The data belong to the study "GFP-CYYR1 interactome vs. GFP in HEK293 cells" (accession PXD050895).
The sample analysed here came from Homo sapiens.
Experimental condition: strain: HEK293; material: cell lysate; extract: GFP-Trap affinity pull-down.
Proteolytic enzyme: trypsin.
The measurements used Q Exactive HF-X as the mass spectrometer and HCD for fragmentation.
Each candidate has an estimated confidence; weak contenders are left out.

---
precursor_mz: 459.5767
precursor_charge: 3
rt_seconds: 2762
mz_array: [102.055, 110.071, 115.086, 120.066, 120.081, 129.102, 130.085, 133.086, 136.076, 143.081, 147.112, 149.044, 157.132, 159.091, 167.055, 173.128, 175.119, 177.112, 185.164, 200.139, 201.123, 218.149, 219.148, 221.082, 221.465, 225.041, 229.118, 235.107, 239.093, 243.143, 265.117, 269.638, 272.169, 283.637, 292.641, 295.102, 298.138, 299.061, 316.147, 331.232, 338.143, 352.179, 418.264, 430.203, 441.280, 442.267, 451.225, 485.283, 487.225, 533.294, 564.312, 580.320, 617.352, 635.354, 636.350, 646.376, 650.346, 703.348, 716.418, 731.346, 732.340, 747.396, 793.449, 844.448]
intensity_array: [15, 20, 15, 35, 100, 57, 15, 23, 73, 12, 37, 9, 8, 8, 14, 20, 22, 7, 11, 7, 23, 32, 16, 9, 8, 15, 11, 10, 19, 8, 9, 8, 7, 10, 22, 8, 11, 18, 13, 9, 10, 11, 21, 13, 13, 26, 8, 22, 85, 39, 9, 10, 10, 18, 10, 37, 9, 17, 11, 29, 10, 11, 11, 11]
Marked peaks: 120.081 imm(F), 129.102 y_1-18, 130.085 y_1-17, 147.112 y_1, 200.139 y_2-18, 201.123 y_2-17, 218.149 y_2, 229.118 internal-LD, 235.107 b_5-18^2, 283.637 b_6-18^2, 292.641 b_6^2, 298.138 internal-LDS-18, 316.147 internal-LDS, 331.232 y_3, 418.264 y_4, 430.203 b_4, 487.225 b_5, 533.294 y_5, 646.376 y_6, 703.348 a_7, 731.346 b_7, 793.449 y_7
Peptide matches:
1. TRGDGPFLDSLAK [99%]
Modified residues: none
Bonds covered: 9 of 12
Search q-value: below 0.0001
Protein: Arpin (ARPIN, Q7Z6K5)
Position in protein: 162-174
Protein's organism: Homo sapiens